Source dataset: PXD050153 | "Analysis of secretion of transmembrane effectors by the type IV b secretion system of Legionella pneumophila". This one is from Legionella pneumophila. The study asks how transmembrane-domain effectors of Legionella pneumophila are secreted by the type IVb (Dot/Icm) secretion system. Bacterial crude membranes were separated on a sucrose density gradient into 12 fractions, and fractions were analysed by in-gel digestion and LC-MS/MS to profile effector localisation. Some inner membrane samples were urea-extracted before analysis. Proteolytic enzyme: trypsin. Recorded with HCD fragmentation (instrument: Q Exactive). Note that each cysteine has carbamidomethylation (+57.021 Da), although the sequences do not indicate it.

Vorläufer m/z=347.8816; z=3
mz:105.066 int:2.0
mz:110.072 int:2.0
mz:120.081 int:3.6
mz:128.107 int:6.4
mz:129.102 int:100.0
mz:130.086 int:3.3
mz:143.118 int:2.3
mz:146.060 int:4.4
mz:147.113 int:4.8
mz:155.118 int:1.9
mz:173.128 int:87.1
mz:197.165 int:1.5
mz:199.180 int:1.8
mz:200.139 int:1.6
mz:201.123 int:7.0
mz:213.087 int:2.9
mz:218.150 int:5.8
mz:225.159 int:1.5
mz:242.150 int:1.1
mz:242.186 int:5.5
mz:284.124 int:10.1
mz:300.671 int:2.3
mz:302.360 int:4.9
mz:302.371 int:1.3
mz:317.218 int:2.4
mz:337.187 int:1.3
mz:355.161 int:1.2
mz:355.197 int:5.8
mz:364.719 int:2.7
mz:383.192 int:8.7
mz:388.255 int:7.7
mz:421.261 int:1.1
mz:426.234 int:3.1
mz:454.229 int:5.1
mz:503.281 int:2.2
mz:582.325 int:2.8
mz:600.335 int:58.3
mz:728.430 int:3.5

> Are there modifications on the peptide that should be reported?
None to report.

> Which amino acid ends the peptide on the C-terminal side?
Lysine [K].

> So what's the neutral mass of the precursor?
1040.623 Da, i.e. (m/z − 1.00728) × 3.

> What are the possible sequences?
SIIKPDAVAK (prob. 99%)

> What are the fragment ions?
129.102 -> y1-H2O, 130.086 -> y1-NH3, 147.113 -> y1, 173.128 -> a2, 200.139 -> y2-H2O, 201.123 -> b2, 213.087 -> int(PD), 218.150 -> y2, 242.150 -> int(AVA), 242.186 -> int(IK), 284.124 -> int(PDA), 300.671 -> y6 2+, 317.218 -> y3, 364.719 -> y7 2+, 383.192 -> int(PDAV), 388.255 -> y4, 421.261 -> y8 2+, 454.229 -> int(PDAVA), 503.281 -> y5, 582.325 -> y6-H2O, 600.335 -> y6, 728.430 -> y7